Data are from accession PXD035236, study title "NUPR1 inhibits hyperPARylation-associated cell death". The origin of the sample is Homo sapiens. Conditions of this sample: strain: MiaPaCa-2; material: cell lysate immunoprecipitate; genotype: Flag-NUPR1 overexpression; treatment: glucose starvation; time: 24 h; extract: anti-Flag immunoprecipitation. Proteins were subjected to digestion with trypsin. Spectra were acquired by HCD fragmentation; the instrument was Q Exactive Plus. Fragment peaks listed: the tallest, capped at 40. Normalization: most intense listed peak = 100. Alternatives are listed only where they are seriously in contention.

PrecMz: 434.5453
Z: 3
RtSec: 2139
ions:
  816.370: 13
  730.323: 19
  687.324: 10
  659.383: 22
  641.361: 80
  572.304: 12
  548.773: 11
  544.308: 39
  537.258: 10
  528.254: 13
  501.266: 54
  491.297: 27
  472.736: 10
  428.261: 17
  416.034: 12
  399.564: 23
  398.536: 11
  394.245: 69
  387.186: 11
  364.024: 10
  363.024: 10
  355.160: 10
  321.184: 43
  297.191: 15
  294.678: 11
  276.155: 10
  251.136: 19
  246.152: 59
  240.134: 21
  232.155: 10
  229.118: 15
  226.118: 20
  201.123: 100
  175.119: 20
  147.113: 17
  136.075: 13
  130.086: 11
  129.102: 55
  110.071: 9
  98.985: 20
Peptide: DLEKEDAPQEK
Certainty: high, 99%
Chemical formula: C54H88N14O23
Theoretical neutral mass: 1300.6147 Da
Bonds covered: 8 of 10
Protein: Uncharacterized protein KIAA1671 (KIAA1671, Q9BY89)
Position in protein: 1470-1480
Fragment matches: y1+ (147.113), y2+ (276.155), y4+ (501.266), y4++ (251.136), y5+ (572.304), y6+ (687.324), y7+ (816.370), y8++ (472.736), y9++ (537.258), b2+ (229.118), b6+ (730.323), y1-H2O+ (129.102), y1-NH3+ (130.086), y3-NH3+ (387.186), y9-H2O++ (528.254), a2+ (201.123), internal-PQE (355.160)